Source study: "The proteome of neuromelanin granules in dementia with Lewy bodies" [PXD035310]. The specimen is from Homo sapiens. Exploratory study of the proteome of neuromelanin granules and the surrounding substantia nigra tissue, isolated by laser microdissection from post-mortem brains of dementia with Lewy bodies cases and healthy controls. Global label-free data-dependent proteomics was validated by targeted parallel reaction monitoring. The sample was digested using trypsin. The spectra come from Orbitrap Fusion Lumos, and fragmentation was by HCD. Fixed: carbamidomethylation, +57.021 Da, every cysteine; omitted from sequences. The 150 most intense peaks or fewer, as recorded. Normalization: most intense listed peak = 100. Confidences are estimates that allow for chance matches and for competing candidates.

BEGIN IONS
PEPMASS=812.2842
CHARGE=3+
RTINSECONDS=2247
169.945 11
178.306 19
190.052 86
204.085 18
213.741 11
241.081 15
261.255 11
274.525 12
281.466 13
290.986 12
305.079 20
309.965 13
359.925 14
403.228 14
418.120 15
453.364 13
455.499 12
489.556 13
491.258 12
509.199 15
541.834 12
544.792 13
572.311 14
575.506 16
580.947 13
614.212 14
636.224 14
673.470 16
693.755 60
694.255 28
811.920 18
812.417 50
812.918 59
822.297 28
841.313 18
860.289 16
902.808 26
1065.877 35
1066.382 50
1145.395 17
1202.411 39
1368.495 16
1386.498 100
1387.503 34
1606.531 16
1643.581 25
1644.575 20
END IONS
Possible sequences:
- [Acetyl]-M[Oxidation]DPETCPCPSGGSCTCADSCK: 0.90
Modifications: acetylation on the N-terminus and oxidation on M1; Calculated monoisotopic mass: 2433.8310 Da; Error: -0.1 ppm; Explained intensity: 58%; Protein match: Metallothionein-3 (MT3, P25713); Residues: 1-21; Taxon: Homo sapiens; Observed mass: 2433.831 Da; Residues the ladder does not order: P3-C6, P7-C8, P9-S10, G12-C14, T15-A17, D18-K21
Assigned peaks: 1386.50 [y13]; 190.05 [b1]; 693.76 [y13(2+)]; 1066.38 [y19(2+) isotope]; 1202.41 [y11]; 1065.88 [y19(2+)]; 1387.50 [y13 isotope]; 822.30 [y15(2+)]; 694.26 [y13(2+) isotope]; 1643.58 [y15]; 1644.58 [y15 isotope]; 305.08 [b2]; 841.31 [y7]; 1145.40 [y10]; 1368.50 [y13-18]; 509.20 [y4]; 418.12 [CPC internal]; 241.08 [b2-64]; 636.22 [y12-18(2+)]; 614.21 [b5-18]